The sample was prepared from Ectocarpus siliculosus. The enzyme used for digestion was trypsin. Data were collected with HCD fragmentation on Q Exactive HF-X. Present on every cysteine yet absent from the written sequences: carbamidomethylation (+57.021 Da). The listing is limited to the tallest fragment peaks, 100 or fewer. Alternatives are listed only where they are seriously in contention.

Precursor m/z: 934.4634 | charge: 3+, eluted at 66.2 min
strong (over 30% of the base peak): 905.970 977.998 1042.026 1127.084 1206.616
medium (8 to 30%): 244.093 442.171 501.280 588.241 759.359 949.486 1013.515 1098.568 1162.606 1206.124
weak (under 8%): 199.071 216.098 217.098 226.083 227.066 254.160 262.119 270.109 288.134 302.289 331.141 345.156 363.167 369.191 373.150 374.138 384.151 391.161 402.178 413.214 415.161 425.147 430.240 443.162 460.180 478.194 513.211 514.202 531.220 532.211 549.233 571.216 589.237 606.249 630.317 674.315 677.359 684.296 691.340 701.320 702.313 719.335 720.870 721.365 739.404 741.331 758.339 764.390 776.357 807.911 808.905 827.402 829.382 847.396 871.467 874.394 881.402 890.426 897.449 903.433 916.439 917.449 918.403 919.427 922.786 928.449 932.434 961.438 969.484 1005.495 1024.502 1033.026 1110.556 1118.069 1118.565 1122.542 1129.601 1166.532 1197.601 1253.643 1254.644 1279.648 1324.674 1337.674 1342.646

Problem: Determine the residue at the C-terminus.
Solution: Arginine (R)

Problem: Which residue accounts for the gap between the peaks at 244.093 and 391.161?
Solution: The peaks are 147.068 apart, matching phenylalanine (F) with residue mass 147.068.

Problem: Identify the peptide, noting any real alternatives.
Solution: ENFSAGLGAGSPVSSSPLLRDEEAPTGR (99%)

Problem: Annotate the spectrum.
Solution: y4 430.240; y5 501.280; y6 630.317; y7 759.359; y8 874.394; y12²⁺ 677.359; y13²⁺ 720.870; y14²⁺ 764.390; y15²⁺ 807.911; y17²⁺ 905.970; y18²⁺ 949.486; y19²⁺ 977.998; y20²⁺ 1013.515; y21²⁺ 1042.026; y22²⁺ 1098.568; y23²⁺ 1127.084; y24²⁺ 1162.606; y25²⁺ 1206.124; y26²⁺ 1279.648; b2 244.093; b3 391.161; b4 478.194; b5 549.233; b6 606.249; b7 719.335; b8 776.357; b9 847.396; y4-NH3 413.214; y17-NH3²⁺ 897.449; y19-NH3²⁺ 969.484; y21-H2O²⁺ 1033.026; y23-H2O²⁺ 1118.069; y23-NH3²⁺ 1118.565; y25-NH3²⁺ 1197.601; b2-H2O 226.083; b2-NH3 227.066; b3-H2O 373.150; b3-NH3 374.138; b4-H2O 460.180; b5-H2O 531.220; b5-NH3 532.211; b6-H2O 588.241; b6-NH3 589.237; b7-H2O 701.320; b7-NH3 702.313; b8-H2O 758.339; b9-H2O 829.382; a2 216.098; a3 363.167; a7 691.340; parent-H2O³⁺ 928.449; int. NF 262.119; y25²⁺ iso1 1206.616

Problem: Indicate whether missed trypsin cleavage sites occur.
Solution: Missed cleavages: 1; C-terminal to R20.

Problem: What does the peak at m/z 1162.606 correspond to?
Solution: That's y24²⁺ at m/z 1162.606, in other words the last 24 residues (AGLGAGSPVSSSPLLRDEEAPTGR), charge 2+.

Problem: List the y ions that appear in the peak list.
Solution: y4, y5, y6, y7, y8, y12, y13, y14, y15, y17, y18, y19, y20, y21, y22, y23, y24, y25 and y26.